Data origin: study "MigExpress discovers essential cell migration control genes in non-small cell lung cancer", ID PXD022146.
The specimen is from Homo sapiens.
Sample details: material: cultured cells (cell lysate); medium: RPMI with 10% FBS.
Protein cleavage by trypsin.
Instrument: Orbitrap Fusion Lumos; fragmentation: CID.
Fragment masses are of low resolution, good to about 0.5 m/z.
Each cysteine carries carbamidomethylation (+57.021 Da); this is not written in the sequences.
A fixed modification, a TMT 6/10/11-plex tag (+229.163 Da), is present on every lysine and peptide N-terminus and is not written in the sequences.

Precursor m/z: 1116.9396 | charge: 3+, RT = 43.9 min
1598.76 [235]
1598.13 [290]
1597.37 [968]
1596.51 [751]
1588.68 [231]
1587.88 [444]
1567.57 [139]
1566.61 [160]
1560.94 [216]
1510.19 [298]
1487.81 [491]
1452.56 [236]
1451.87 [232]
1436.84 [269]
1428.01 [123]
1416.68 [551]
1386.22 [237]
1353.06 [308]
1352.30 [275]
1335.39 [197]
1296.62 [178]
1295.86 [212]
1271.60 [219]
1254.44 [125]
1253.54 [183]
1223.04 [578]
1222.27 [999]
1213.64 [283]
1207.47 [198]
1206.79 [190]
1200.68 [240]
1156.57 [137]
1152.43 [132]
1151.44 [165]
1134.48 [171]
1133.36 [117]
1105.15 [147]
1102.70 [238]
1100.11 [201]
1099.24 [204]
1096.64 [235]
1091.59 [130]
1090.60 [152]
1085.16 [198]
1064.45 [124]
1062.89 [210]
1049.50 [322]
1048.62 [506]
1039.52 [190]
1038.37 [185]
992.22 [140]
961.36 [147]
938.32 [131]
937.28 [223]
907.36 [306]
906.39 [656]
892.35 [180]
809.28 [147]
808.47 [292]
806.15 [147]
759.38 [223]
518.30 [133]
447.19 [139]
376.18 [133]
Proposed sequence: TFTTQETITNAETAKEW(+31.99)FLQAAK
How sure: 0.85
Molecular formula: C142[13C]12H241N32[15N]3O47 | Monoisotopic mass: 3347.7858 Da | Explained intensity: 48% | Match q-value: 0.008 | Protein: Glucose-6-phosphate isomerase (GPI, P06744) | Residues: 212-234 | Organism: Homo sapiens | Residues whose order the peaks leave open: F2-T3, T9-N10, A11-E12, T13-A14, E16-W17
Fragment annotation:
- y1, 376.18
- y2, 447.19
- y3, 518.30
- y5, 759.38
- y9²⁺, 806.15
- b5, 808.47
- b5+i, 809.28
- y11²⁺, 892.35
- y6, 906.39
- y6+i, 907.36
- b6, 937.28
- b6+i, 938.32
- y13²⁺, 992.22
- b7, 1038.37
- b15²⁺, 1048.62
- b8, 1151.44
- b8+i, 1152.43
- y16²⁺, 1156.57
- y17²⁺, 1206.79
- b17²⁺, 1222.27
- y8, 1253.54
- y8+i, 1254.44
- y18²⁺, 1271.60
- b18²⁺, 1295.86
- y19²⁺, 1335.39
- b19²⁺, 1352.30
- y20²⁺, 1386.22
- b20²⁺, 1416.68
- b21²⁺, 1451.87
- y22²⁺, 1510.19
- b12, 1566.61
- b12+i, 1567.57